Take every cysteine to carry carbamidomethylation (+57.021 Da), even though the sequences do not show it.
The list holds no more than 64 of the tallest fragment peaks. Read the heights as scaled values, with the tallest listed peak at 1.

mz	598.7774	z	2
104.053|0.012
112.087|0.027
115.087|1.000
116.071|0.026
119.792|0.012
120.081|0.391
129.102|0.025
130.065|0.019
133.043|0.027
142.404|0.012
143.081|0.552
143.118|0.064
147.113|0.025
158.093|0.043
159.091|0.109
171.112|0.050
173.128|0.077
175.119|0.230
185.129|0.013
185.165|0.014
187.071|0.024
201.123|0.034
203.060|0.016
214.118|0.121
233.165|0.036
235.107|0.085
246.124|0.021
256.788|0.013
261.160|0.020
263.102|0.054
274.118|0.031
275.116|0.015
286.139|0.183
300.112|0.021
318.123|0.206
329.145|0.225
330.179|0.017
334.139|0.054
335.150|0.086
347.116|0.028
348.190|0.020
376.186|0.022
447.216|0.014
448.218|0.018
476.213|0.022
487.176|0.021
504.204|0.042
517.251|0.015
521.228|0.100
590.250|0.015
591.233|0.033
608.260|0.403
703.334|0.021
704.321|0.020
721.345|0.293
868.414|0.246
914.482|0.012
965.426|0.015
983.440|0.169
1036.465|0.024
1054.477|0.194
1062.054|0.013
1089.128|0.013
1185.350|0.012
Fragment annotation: y1 at 175.12; y2 at 335.15; y3 at 521.23; y4 at 608.26; y5 at 721.35; y6 at 868.41; y7 at 983.44; y8 at 1054.48; b1 at 143.08; b2 at 214.12; b3 at 329.15; b4 at 476.21; y1-NH3 at 158.09; y2-NH3 at 318.12; y3-NH3 at 504.20; y4-H2O at 590.25; y4-NH3 at 591.23; y5-H2O at 703.33; y5-NH3 at 704.32; y7-H2O at 965.43; y8-H2O at 1036.47; a1 at 115.09; a4 at 448.22; internal LS-CO at 173.13; internal AD at 187.07; internal LS at 201.12; internal FL-CO at 233.17; internal DF-CO at 235.11; internal SW-CO at 246.12; internal FL at 261.16; internal DF at 263.10; internal SW at 274.12; internal FLS-H2O at 330.18; internal ADF at 334.14; internal WC at 347.12; internal FLS at 348.19; internal DFL at 376.19; Imm-R-NH3 at 112.09; Imm-F at 120.08; Imm-C(cam) at 133.04; Imm-W at 159.09
Likeliest peptide: [Carbamyl]-VADFLSWCR - 99%
Chemical formula: C53H77N15O15S; Theoretical neutral mass: 1195.5444 Da; Precursor error: -3.5 ppm; Explained intensity: 89%; Backbone bonds with an ion: 8 of 8; Taxon: Homo sapiens; Observed mass: 1195.540 Da; Residues the ladder does not order: none

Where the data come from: Organism of origin: Homo sapiens. The digest was prepared with trypsin. For these spectra the fragmentation method was HCD.